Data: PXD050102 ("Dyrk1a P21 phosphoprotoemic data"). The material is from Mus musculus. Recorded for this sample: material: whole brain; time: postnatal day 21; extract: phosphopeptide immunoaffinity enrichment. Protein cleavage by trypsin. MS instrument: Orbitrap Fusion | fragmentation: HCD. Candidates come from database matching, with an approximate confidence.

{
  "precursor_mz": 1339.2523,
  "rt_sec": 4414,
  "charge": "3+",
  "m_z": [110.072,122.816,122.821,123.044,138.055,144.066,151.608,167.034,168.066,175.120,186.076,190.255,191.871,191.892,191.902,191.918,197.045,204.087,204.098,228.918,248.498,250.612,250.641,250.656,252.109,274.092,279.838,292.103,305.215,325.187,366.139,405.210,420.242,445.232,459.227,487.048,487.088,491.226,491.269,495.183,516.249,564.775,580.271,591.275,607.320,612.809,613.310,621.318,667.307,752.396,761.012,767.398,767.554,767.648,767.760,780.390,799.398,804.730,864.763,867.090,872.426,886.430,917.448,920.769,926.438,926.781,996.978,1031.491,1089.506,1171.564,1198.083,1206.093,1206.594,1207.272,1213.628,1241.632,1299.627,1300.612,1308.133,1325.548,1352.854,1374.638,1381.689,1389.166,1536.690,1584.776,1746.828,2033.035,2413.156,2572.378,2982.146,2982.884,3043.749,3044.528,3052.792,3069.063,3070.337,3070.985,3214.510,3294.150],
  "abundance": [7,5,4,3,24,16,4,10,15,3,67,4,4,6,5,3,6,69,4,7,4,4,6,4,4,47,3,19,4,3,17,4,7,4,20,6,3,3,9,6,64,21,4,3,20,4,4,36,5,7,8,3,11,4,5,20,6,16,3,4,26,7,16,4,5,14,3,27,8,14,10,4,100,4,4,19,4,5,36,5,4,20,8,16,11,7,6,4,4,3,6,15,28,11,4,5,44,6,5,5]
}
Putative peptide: (tmtpro)-DC(cam)SIHNPLPTSPPTGETER with O-linked sugar of composition HexNAc2Hex2NeuAc3 (+1603.551 Da) (unlocalised) (90%)
Precursor neutral mass: 4014.735 Da
Interpreted peaks: y1 at 175.120; y3 at 405.210; y5 at 591.275; y8 at 886.430; y11 at 1171.564; y13 at 1381.689; y18++ at 996.978; b1 at 420.242; b2 at 580.271; b3 at 667.307; b4 at 780.390; b5 at 917.448; b5++ at 459.227; b6 at 1031.491; b6++ at 516.249; b7++ at 564.775; b8 at 1241.632; b8++ at 621.318; b8-NH3++ at 612.809; a4 at 752.396; a8 at 1213.628; HexNAc fragment at 138.055; HexNAc fragment at 144.066; HexNAc-2H2O at 168.066; HexNAc-H2O at 186.076; HexNAc at 204.087; NeuAc-H2O at 274.092; NeuAc at 292.103; HexHexNAc at 366.139; Y0+++ at 804.730; Y1+++ at 872.426; Y0++ at 1206.594; Y1++ at 1308.133; HN internal at 252.109; NPL internal at 325.187; imm(H) at 110.072; intact tag at 305.215; b8-NH3++ M+1 at 613.310